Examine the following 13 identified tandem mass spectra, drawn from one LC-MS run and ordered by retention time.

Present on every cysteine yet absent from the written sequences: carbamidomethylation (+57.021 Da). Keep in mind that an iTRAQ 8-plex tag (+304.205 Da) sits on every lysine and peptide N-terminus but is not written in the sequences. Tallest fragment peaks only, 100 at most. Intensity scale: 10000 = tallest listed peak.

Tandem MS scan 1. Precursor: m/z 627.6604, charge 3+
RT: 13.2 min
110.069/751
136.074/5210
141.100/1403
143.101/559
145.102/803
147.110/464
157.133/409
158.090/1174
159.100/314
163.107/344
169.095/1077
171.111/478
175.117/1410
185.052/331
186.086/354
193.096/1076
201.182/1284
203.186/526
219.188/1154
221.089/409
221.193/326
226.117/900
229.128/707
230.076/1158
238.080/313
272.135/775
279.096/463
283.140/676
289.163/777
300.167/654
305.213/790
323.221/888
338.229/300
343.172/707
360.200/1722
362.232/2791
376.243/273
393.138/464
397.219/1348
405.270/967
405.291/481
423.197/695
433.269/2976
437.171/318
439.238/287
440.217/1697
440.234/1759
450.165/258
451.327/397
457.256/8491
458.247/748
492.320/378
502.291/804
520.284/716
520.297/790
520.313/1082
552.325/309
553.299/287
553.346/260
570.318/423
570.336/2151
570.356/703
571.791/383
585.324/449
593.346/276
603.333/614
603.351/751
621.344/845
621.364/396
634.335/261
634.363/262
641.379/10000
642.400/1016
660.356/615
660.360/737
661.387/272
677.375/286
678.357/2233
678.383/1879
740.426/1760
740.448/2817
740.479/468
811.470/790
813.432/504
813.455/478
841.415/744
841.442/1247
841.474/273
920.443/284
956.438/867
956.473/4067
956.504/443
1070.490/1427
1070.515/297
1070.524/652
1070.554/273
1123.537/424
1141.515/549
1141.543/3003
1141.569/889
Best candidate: GASTGYDNAVALPAGGR
How sure: very strong, 99%
PTMs: only the fixed ones | Neutral mass: 1879.959 Da
Labelled peaks:
* 136.074 = imm. Y
* 158.090 = y1-NH3
* 175.117 = y1
* 186.086 = internal NA
* 226.117 = internal PAG
* 229.128 = y5++
* 230.076 = internal DN
* 272.135 = y3-NH3
* 279.096 = internal YD
* 283.140 = internal PAGG
* 289.163 = y3
* 305.213 = cleaved tag
* 343.172 = y4-NH3
* 360.200 = y4
* 362.232 = b1
* 405.270 = a2
* 433.269 = b2
* 440.217 = y5-NH3
* 450.165 = internal GYDN
* 457.256 = y5
* 502.291 = b3-H2O
* 520.297 = b3
* 553.299 = y6-NH3
* 570.336 = y6
* 603.333 = b4-H2O
* 621.344 = b4
* 641.379 = y7
* 660.360 = b5-H2O
* 678.383 = b5
* 740.448 = y8
* 811.470 = y9
* 841.442 = b6
* 956.473 = b7
* 1070.515 = b8
* 1123.537 = b9-H2O
* 1141.543 = b9

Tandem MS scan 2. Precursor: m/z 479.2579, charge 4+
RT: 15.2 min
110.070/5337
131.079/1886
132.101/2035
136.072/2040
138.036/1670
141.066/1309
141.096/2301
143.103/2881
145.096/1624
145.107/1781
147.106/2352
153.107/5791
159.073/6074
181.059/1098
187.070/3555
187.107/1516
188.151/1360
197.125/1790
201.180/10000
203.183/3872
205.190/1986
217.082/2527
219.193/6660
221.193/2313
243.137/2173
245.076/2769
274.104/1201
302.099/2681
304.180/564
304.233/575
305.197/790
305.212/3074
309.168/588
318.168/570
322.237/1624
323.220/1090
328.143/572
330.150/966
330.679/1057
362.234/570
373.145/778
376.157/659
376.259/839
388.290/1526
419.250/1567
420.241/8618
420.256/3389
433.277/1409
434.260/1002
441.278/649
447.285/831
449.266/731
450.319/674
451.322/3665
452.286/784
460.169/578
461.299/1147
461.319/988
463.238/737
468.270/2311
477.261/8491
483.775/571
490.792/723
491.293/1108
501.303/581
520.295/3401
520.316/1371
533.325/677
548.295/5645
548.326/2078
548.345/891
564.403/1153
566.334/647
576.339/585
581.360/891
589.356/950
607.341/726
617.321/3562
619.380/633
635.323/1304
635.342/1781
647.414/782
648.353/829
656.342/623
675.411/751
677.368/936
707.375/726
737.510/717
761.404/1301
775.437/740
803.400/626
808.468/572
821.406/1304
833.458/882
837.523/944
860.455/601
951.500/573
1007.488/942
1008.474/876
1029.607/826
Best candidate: DGASADADVKDEL
How sure: very strong, 99%
PTMs: only the fixed ones | Protein: Endoplasmin homolog (Ahy_A07g034704, A0A445CCH7) | Location: 793-805 | Neutral mass: 1913.002 Da
Labelled peaks:
* 132.101 = y1
* 243.137 = y2-H2O
* 274.104 = internal SAD
* 302.099 = internal DAD
* 305.212 = cleaved tag
* 420.241 = b1
* 449.266 = a2
* 477.261 = b2
* 520.295 = a3
* 548.295 = b3
* 617.321 = b4-H2O
* 635.323 = b4
* 761.404 = b10-NH3++
* 808.468 = y4
* 821.406 = b6

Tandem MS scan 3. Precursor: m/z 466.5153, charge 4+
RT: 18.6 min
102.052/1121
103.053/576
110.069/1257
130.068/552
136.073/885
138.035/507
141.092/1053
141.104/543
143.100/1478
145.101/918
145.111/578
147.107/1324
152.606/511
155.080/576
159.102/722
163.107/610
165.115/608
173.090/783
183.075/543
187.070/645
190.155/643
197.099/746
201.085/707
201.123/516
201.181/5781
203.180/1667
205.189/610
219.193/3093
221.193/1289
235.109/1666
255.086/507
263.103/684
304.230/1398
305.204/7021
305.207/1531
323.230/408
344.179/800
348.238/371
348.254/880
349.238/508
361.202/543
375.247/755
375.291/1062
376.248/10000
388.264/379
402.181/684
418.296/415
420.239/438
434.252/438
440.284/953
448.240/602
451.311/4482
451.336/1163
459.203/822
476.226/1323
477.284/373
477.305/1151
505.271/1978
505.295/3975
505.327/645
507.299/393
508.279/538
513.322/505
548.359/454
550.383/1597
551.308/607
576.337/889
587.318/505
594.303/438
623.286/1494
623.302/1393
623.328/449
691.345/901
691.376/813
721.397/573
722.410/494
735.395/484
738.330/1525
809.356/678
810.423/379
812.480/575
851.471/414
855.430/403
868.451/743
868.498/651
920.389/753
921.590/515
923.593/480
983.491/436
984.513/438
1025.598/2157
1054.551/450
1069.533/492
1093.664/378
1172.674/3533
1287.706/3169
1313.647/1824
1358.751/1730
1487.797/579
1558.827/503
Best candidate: AEADFGRFDVK
How sure: very strong, 99%
PTMs: only the fixed ones | Neutral mass: 1862.032 Da
Labelled peaks:
* 348.254 = a1
* 361.202 = internal FGR
* 376.248 = b1
* 451.311 = y1
* 476.226 = internal DFGR
* 477.305 = a2
* 505.295 = b2
* 550.383 = y2
* 576.337 = b3
* 691.345 = b4
* 735.395 = y10-H2O++
* 812.480 = y4
* 1025.598 = y6
* 1172.674 = y7
* 1287.706 = y8
* 1313.647 = b9
* 1358.751 = y9
* 1487.797 = y10

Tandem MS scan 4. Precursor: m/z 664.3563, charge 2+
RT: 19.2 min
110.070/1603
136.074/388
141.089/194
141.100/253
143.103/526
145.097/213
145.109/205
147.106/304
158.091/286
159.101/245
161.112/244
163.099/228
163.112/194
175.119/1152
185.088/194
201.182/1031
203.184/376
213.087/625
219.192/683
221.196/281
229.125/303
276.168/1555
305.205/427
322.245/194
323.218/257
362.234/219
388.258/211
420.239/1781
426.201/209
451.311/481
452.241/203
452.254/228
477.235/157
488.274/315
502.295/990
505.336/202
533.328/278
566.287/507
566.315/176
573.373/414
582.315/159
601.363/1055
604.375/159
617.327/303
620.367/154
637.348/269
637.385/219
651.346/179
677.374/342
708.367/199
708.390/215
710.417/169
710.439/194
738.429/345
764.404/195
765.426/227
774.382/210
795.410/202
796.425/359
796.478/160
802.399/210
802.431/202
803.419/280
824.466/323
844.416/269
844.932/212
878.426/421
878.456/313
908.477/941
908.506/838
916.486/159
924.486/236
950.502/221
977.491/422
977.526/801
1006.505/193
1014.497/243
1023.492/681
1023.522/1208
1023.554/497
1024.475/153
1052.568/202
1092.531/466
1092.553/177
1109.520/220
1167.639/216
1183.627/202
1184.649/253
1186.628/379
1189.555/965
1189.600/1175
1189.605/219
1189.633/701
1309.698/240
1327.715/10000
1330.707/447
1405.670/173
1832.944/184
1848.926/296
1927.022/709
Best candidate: DLSGFVETR
How sure: very strong, 99%
PTMs: only the fixed ones | Neutral mass: 1326.698 Da
Labelled peaks:
* 158.091 = y1-NH3
* 175.119 = y1
* 276.168 = y2
* 420.239 = b1
* 505.336 = a2
* 533.328 = b2
* 620.367 = b3
* 651.346 = y5
* 677.374 = b4
* 708.367 = y6
* 795.410 = y7
* 908.477 = y8
* 1052.568 = b7
* 1327.715 = p

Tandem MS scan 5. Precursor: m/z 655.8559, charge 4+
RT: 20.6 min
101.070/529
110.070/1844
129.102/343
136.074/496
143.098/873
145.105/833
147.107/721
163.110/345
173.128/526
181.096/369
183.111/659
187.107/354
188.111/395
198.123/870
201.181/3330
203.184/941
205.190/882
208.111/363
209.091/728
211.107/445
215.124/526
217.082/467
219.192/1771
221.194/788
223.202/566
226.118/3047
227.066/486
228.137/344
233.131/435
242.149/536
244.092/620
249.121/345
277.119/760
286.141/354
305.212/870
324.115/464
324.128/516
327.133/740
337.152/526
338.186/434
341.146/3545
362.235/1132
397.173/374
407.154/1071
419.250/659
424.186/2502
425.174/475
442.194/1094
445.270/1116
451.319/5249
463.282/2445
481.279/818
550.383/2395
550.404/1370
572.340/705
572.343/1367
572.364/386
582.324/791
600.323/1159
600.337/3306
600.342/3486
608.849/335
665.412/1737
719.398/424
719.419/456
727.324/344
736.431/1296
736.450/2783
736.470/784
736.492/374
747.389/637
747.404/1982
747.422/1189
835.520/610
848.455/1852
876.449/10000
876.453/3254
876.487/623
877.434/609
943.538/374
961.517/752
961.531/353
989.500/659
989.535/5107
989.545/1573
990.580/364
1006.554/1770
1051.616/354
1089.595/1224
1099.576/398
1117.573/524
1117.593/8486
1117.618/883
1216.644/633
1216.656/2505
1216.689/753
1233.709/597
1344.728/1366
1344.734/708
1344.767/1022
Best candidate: GTHFEIQVQPQDTVADVK
How sure: very strong, 99%
PTMs: only the fixed ones | Protein: DNA repair protein RAD23 (Ahy_A04g017094, A0A445D9W3) | Location: 87-104 | Neutral mass: 2619.394 Da
Labelled peaks:
* 101.070 = imm. Q
* 110.070 = imm. H
* 286.141 = internal VAD
* 305.212 = cleaved tag
* 341.146 = internal PQD
* 362.235 = b1
* 442.194 = internal PQDT
* 445.270 = b2-H2O
* 451.319 = y1
* 463.282 = b2
* 550.383 = y2
* 572.343 = a3
* 582.324 = b3-H2O
* 600.323 = b8-NH3++
* 600.342 = b3
* 665.412 = y3
* 719.419 = y4-NH3
* 736.450 = y4
* 747.404 = b4
* 835.520 = y5
* 848.455 = a5
* 876.453 = b5
* 989.535 = b6
* 1089.595 = a7
* 1099.576 = b7-H2O
* 1117.593 = b7
* 1216.656 = b8
* 1344.728 = b9

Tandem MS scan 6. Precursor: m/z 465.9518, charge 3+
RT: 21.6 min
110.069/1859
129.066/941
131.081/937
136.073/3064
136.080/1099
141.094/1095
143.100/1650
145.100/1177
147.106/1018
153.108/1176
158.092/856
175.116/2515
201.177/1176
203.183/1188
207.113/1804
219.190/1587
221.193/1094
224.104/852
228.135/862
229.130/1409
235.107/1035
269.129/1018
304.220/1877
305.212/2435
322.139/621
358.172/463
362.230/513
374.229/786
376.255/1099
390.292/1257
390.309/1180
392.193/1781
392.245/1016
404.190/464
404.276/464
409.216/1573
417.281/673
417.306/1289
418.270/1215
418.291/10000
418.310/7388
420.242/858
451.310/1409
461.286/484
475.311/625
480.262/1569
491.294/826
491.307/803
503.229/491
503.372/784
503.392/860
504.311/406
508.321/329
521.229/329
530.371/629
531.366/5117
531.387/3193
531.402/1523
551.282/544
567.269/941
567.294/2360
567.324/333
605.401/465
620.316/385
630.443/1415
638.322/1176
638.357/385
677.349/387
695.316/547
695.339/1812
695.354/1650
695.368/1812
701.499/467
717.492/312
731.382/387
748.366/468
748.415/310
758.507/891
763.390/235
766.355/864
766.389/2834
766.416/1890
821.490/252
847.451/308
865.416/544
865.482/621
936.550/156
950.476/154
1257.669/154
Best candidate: LIVAGASAYAR
How sure: very strong, 99%
PTMs: only the fixed ones | Neutral mass: 1394.834 Da
Labelled peaks:
* 158.092 = y1-NH3
* 175.116 = y1
* 228.135 = internal VAG
* 229.130 = y2-NH3
* 305.212 = cleaved tag
* 322.139 = internal SAY
* 390.309 = a1
* 392.193 = y3-NH3
* 409.216 = y3
* 418.291 = b1
* 480.262 = y4
* 503.392 = a2
* 531.387 = b2
* 567.294 = y5
* 620.316 = y6-H2O
* 630.443 = b3
* 638.322 = y6
* 677.349 = y7-H2O
* 695.354 = y7
* 701.499 = b4
* 748.366 = y8-H2O
* 758.507 = b5
* 766.389 = y8
* 847.451 = y9-H2O

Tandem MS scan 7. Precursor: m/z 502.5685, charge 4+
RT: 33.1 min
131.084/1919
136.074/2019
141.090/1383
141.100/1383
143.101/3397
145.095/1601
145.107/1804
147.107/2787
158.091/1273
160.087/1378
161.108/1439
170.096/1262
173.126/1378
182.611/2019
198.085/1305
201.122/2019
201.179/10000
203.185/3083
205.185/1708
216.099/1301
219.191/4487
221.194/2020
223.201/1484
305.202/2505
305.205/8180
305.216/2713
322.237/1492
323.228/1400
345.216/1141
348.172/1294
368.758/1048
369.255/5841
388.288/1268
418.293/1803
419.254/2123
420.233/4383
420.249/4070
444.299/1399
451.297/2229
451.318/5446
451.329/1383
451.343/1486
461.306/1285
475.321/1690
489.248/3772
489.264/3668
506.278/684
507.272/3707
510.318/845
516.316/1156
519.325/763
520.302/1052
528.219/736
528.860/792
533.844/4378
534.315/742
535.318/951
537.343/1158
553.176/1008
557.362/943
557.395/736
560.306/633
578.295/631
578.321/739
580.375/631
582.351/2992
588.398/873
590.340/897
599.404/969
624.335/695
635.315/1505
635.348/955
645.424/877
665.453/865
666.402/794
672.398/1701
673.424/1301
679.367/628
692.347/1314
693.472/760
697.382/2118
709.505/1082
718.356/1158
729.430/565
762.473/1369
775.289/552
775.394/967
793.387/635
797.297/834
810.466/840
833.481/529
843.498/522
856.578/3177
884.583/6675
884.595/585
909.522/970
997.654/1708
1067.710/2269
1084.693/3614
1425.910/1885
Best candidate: KFISLLDMK
How sure: very strong, 99%
PTMs: only the fixed ones | Neutral mass: 2006.245 Da
Labelled peaks:
* 369.255 = b1++
* 451.318 = y1
* 533.844 = b4-H2O++
* 582.351 = y2
* 599.404 = b5++
* 679.367 = y3-H2O
* 697.382 = y3
* 709.505 = a1
* 810.466 = y4
* 856.578 = a2
* 884.583 = b2
* 997.654 = b3
* 1084.693 = b4
* 1425.910 = b7

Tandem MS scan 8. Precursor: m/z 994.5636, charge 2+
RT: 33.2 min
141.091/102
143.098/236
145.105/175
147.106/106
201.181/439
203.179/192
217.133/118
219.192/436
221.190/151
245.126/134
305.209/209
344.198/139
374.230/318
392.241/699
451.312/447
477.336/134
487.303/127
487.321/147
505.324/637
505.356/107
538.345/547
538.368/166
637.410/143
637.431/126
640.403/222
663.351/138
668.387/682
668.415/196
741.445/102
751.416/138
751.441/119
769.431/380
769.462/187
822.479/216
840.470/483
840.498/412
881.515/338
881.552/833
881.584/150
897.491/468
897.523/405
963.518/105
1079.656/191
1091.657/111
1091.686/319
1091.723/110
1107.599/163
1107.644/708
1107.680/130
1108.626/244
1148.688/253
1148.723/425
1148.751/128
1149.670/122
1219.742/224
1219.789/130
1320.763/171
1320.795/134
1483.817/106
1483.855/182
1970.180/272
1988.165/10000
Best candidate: SLYTAGPLPFVSK
How sure: very strong, 99%
PTMs: only the fixed ones | Neutral mass: 1987.113 Da
Labelled peaks:
* 305.209 = cleaved tag
* 392.241 = b1
* 451.312 = y1
* 477.336 = a2
* 487.321 = b2-H2O
* 505.324 = b2
* 538.345 = y2
* 637.410 = y3
* 640.403 = a3
* 668.387 = b3
* 751.441 = b4-H2O
* 769.431 = b4
* 822.479 = b5-H2O
* 840.470 = b5
* 881.552 = y5
* 897.491 = b6
* 1091.686 = y7
* 1107.644 = b8
* 1148.688 = y8
* 1219.742 = y9
* 1320.795 = y10
* 1483.855 = y11
* 1988.165 = p

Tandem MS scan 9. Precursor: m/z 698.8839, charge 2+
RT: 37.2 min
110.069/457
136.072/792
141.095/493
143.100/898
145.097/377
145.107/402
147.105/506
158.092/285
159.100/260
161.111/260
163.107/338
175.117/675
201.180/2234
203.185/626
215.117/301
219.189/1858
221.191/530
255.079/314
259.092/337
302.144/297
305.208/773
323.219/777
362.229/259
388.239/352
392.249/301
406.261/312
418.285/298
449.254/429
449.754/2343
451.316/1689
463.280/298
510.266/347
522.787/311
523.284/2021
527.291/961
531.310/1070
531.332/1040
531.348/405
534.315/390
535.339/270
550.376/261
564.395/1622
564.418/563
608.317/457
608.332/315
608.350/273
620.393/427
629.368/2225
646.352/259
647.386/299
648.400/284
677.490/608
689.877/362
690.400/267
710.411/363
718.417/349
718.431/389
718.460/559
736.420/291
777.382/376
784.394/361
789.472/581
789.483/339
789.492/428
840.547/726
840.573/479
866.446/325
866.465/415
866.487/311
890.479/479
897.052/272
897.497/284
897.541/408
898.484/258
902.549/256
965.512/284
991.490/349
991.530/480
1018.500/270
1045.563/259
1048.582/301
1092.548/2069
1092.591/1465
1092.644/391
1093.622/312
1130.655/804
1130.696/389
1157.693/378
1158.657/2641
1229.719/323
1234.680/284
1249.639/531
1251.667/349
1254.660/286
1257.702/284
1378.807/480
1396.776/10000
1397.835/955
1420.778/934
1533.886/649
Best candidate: TTLMDVLSGR
How sure: strong, 90%
PTMs: only the fixed ones | Neutral mass: 1395.753 Da
Labelled peaks:
* 158.092 = y1-NH3
* 175.117 = y1
* 215.117 = y2-NH3
* 302.144 = y3-NH3
* 406.261 = b1
* 531.332 = y5
* 620.393 = b3
* 646.352 = y6
* 689.877 = p-H2O++
* 777.382 = y7
* 866.465 = b5
* 890.479 = y8
* 965.512 = b6
* 991.530 = y9
* 1396.776 = p
Probable co-eluting peptide: SAAIAALSSSFEQPPSAR (3+, m/z 698.70): b2 463.280, y5 527.291, y7 784.394, b6 789.483, y9 1018.500

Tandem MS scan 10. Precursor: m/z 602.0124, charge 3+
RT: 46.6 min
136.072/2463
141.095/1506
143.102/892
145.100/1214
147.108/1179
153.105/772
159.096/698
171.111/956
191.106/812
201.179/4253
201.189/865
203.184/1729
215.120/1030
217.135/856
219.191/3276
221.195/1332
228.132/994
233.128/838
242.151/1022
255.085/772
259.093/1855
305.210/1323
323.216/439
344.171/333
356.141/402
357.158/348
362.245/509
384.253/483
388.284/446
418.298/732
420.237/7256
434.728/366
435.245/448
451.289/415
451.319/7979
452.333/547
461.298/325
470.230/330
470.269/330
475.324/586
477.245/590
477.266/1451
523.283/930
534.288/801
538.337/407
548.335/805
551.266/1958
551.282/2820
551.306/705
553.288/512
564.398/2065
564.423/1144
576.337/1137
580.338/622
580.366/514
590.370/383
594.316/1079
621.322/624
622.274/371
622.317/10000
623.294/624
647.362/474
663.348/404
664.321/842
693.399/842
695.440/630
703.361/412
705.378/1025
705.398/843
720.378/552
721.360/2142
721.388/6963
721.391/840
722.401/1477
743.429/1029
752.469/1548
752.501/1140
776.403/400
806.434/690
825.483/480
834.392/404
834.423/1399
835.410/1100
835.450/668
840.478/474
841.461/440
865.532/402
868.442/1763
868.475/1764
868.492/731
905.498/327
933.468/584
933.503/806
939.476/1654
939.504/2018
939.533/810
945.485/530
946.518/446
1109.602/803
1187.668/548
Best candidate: DMAVFALGMIK
How sure: very strong, 99%
PTMs: only the fixed ones | Neutral mass: 1803.015 Da
Labelled peaks:
* 242.151 = internal ALG
* 305.210 = cleaved tag
* 420.237 = b1
* 451.319 = y1
* 523.283 = a2
* 551.282 = b2
* 564.398 = y2
* 594.316 = a3
* 622.317 = b3
* 695.440 = y3
* 703.361 = b4-H2O
* 721.388 = b4
* 752.469 = y4
* 865.532 = y5
* 868.442 = b5
* 939.504 = b6
* 1109.602 = b8

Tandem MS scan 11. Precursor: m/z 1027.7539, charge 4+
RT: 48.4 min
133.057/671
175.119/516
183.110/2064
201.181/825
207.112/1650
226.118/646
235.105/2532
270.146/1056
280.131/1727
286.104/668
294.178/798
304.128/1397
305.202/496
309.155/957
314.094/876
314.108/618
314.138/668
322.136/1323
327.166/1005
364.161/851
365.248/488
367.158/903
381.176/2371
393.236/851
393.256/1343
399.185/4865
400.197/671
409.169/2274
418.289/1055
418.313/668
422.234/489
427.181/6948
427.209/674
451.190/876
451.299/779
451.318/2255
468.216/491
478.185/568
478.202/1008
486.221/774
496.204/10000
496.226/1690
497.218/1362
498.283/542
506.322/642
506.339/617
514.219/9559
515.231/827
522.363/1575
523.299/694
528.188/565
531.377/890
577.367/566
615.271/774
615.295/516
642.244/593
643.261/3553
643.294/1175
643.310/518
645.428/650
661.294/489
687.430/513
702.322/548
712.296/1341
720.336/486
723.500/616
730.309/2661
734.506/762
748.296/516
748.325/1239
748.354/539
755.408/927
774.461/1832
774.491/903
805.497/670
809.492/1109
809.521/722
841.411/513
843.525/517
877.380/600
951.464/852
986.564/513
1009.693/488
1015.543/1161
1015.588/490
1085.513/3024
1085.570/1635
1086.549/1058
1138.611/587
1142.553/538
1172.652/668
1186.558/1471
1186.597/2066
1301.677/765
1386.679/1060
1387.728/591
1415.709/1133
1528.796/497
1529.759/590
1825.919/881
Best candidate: LINEPDGEENLPSELASAVPQTITVTPEENEAIQR
How sure: strong, 90%
PTMs: only the fixed ones | Protein: DNA repair protein RAD23 (Ahy_A04g017094, A0A445D9W3) | Location: 489-523 | Neutral mass: 4106.986 Da
Labelled peaks:
* 175.119 = y1
* 418.289 = b1
* 486.221 = y8-NH3++
* 531.377 = b2
* 643.310 = y11++
* 645.428 = b3
* 774.461 = b4
* 841.411 = y7-H2O
* 986.564 = b6
* 1085.513 = y9
* 1186.558 = y10
* 1301.677 = b9
* 1386.679 = y12
* 1415.709 = b10
* 1528.796 = b11
* 1825.919 = y16

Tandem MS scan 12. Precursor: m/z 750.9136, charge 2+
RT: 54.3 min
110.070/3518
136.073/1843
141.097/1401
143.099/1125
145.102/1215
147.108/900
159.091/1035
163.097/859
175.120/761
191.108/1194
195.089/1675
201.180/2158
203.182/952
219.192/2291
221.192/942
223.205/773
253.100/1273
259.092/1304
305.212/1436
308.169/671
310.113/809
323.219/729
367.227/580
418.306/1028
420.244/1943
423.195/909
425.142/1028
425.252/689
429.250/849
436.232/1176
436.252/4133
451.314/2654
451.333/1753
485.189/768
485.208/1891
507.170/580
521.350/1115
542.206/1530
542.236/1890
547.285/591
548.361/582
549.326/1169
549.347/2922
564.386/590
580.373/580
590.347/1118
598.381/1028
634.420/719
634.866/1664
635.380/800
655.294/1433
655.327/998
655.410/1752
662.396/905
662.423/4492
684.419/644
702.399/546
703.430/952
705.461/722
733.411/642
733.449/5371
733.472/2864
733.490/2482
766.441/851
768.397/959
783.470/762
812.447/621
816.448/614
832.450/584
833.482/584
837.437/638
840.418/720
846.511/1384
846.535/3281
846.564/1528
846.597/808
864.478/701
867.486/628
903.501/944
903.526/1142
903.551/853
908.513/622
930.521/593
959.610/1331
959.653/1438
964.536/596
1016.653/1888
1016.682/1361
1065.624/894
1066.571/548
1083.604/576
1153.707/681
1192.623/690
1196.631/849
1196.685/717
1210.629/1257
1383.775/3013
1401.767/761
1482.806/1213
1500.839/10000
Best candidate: MLLAILGHDDV
How sure: very strong, 99%
PTMs: only the fixed ones | Neutral mass: 1499.813 Da
Labelled peaks:
* 110.070 = imm. H
* 305.212 = cleaved tag
* 308.169 = internal LGH
* 310.113 = internal GHD
* 423.195 = internal LGHD
* 425.142 = internal GHDD
* 436.252 = b1
* 485.208 = y4
* 521.350 = a2
* 549.347 = b2
* 634.420 = a3
* 634.866 = b9++
* 655.294 = y6
* 662.423 = b3
* 705.461 = a4
* 733.449 = b4
* 768.397 = y7
* 846.535 = b5
* 959.610 = b6
* 1016.653 = b7
* 1153.707 = b8
* 1383.775 = b10
* 1500.839 = p

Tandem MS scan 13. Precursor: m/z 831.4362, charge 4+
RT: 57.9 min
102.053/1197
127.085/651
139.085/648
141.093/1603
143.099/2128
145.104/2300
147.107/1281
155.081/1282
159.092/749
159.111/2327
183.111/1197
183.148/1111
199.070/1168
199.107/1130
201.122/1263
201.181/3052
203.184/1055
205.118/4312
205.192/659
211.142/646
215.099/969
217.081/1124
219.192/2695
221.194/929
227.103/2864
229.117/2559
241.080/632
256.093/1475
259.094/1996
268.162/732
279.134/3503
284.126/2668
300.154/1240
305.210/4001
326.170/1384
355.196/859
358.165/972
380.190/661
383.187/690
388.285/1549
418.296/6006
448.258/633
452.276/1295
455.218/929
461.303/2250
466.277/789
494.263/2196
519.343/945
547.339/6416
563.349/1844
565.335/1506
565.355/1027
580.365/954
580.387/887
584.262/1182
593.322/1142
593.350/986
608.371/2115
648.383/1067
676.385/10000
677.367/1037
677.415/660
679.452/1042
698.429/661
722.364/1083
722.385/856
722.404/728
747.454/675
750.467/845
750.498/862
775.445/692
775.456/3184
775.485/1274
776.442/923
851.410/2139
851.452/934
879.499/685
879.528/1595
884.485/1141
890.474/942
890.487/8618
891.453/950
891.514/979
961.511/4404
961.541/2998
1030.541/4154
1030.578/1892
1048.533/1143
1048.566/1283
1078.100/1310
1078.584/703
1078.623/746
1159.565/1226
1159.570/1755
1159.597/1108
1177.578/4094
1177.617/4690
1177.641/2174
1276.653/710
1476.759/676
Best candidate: LEEVDASEVEAVFKPLGPEVEELSV
How sure: very strong, 99%
PTMs: only the fixed ones | Neutral mass: 3321.716 Da
Labelled peaks:
* 102.053 = imm. E
* 205.118 = y2
* 300.154 = internal VEA
* 305.210 = cleaved tag
* 326.170 = internal PEV
* 418.296 = b1
* 494.263 = internal PLGPE
* 519.343 = a2
* 547.339 = b2
* 648.383 = a3
* 676.385 = b3
* 747.454 = a4
* 775.445 = b4
* 890.474 = b5
* 961.511 = b6
* 1030.541 = b7-H2O
* 1048.533 = b7
* 1078.100 = b14++
* 1159.570 = b8-H2O
* 1177.578 = b8
* 1276.653 = b9
* 1476.759 = b11

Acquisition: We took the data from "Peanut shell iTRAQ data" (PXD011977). organism=Arachis hypogaea. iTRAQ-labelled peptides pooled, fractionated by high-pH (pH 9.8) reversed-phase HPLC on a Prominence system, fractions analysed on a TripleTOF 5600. The digest was prepared with trypsin. Data were collected on TripleTOF 5600.